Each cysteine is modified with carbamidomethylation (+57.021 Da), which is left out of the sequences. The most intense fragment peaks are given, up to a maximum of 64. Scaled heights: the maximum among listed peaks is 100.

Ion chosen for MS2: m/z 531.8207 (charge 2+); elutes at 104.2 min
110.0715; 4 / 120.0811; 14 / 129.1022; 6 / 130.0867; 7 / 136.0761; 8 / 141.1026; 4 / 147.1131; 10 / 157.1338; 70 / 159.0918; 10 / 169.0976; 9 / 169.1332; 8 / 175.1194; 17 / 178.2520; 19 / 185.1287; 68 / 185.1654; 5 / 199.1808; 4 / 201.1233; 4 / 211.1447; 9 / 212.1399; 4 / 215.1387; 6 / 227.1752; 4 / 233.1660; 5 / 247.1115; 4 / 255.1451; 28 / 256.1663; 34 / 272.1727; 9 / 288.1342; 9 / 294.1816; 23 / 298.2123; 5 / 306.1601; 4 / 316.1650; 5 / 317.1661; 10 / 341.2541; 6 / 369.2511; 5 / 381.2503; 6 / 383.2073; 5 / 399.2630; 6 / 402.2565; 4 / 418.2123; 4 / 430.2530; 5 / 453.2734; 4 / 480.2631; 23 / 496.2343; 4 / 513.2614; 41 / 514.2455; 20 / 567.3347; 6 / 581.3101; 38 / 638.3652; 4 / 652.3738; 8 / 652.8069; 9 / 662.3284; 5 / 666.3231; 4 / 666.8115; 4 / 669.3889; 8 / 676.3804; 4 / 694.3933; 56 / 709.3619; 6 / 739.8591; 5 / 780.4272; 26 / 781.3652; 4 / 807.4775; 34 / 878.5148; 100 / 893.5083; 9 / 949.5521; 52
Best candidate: LAALLTWFK
Conf.: 99%
Elemental formula: C54H83N11O11
Calculated monoisotopic mass: 1061.6274 Da
Intensity explained: 63%
Cleavages seen: 8 of 8
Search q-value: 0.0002
Measured neutral mass: 1061.627 Da
Peak annotations: [(120.0811, "immonium F"), (129.1022, "y1-H2O"), (130.0867, "y1-NH3"), (147.1131, "y1"), (157.1338, "a2"), (159.0918, "immonium W"), (185.1287, "b2"), (199.1808, "int. LL-CO"), (215.1387, "int. LT"), (227.1752, "int. LL"), (256.1663, "b3"), (288.1342, "int. TW"), (294.1816, "y2"), (298.2123, "int. ALL"), (341.2541, "a4"), (369.2511, "b4"), (399.2630, "int. ALLT"), (480.2631, "y3"), (581.3101, "y4"), (676.3804, "y5-H2O"), (694.3933, "y5"), (807.4775, "y6"), (878.5148, "y7"), (949.5521, "y8")]

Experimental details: Species: Moorella thermoacetica ATCC 39073. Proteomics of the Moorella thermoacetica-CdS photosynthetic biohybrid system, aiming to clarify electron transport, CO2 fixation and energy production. Sample details: strain: ATCC 39073. The protease here was trypsin. Instrument: Orbitrap Fusion Lumos, HCD.